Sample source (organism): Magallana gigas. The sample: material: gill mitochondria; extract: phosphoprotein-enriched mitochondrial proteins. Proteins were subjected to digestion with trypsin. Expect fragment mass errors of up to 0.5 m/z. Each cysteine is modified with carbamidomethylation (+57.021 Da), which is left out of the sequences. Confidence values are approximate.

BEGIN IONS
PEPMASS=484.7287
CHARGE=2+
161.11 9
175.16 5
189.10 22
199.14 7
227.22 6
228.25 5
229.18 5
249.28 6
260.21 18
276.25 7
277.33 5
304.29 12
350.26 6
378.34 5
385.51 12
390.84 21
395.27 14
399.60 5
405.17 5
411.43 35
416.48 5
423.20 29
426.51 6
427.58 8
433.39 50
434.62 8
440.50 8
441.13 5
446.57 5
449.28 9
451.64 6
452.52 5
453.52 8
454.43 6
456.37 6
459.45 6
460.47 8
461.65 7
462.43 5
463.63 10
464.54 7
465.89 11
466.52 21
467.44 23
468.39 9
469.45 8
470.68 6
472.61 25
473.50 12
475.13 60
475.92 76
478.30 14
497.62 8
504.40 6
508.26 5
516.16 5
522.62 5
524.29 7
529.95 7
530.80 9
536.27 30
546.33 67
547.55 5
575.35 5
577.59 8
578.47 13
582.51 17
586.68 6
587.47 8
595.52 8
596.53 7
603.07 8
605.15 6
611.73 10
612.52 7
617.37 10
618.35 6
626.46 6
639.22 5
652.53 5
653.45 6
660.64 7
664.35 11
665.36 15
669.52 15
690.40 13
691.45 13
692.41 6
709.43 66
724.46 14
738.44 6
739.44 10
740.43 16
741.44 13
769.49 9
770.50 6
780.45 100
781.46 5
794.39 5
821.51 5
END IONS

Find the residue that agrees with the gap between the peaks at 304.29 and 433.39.
Gap of 129.10 observed, consistent with residue mass 129.04 for glutamate (E).

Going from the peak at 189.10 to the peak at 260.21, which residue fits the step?
The separation is 71.11, consistent with alanine (A) at residue mass 71.04.

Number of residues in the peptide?
8 residues in total.

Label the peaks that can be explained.
y1 +R 175.16, y2 +E 304.29, y3 +E 433.39, y4 +L 546.33, y5 +Y 709.43, y6 +A 780.45, y6^2 390.84, b2 +GM 189.10, b3 +A 260.21, b4 +Y 423.20, b5 +L 536.27, b6 +E 665.36, b7 +E 794.39, b4-H2O 405.17, a2 161.11, a4 395.27, precursor-H2O^2 475.92, y6+i 781.46

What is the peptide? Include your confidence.
GMAYLEER [99%]

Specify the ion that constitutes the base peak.
Ion: y6. m/z: 780.45. Corresponds to the last 6 residues (AYLEER), charge 1+.

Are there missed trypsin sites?
None present.

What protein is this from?
receptor protein-tyrosine kinase (EGFR, A0A059PB47), residues 1039 to 1046; the same sequence is also encoded elsewhere (other genes: 4).